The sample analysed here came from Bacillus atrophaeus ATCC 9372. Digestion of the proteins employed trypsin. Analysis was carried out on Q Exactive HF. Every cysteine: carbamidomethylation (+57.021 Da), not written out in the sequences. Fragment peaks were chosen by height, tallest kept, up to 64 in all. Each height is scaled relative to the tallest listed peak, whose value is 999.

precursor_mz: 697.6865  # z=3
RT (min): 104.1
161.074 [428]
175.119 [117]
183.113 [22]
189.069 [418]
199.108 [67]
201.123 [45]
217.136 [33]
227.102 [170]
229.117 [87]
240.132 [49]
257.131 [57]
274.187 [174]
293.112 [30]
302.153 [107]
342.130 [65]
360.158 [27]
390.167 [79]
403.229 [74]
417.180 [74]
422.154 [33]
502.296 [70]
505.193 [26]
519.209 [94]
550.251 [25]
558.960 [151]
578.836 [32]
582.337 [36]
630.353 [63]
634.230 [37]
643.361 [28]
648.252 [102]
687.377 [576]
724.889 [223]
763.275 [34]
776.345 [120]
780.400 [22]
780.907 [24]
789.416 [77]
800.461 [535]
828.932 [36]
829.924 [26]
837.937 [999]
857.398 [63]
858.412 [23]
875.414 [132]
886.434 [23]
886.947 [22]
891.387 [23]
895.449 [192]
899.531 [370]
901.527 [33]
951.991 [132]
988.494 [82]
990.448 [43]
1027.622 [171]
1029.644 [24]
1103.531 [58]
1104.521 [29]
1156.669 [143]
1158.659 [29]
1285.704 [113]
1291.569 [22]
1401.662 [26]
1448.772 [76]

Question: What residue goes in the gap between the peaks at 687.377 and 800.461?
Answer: The residue mass of leucine or isoleucine (L/I) is 113.084, which matches the gap of 113.084.

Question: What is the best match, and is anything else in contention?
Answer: {"GMLDPEYEEKVIGQVEVR": "99%"}

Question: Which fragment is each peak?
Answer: 161.074 = a2+, 175.119 = y1+, 189.069 = b2+, 199.108 = internal-PE-CO, 201.123 = internal-LD-CO, 227.102 = internal-PE, 229.117 = internal-LD, 274.187 = y2+, 293.112 = internal-EY, 302.153 = b3+, 342.130 = internal-DPE, 360.158 = internal-MLD, 390.167 = internal-PEY, 403.229 = y3+, 417.180 = b4+, 422.154 = internal-EYE, 502.296 = y4+, 505.193 = internal-DPEY, 519.209 = internal-PEYE, 550.251 = internal-YEEK, 578.836 = y10++, 630.353 = y5+, 643.361 = y11++, 648.252 = internal-PEYEE, 687.377 = y6+, 724.889 = y12++, 776.345 = internal-PEYEEK, 780.400 = y13-H2O++, 780.907 = y13-H2O++ iso1, 789.416 = y13++, 800.461 = y7+, 828.932 = y14-H2O++, 837.937 = y14++, 895.449 = y15++, 899.531 = y8+, 951.991 = y16++, 1027.622 = y9+, 1156.669 = y10+, 1285.704 = y11+, 1448.772 = y12+

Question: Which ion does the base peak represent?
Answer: You are looking at y14++ at m/z 837.937, which corresponds to the last 14 residues (PEYEEKVIGQVEVR), charge 2+.

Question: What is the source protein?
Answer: Translation initiation factor IF-2 (infB, A0ABM5LWF1), residues 616 to 633.

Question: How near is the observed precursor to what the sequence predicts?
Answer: A theoretical m/z of 697.6857 puts the error at +1.1 ppm.

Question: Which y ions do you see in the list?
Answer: y1, y2, y3, y4, y5, y6, y7, y8, y9, y10, y11, y12, y13, y14, y15 and y16.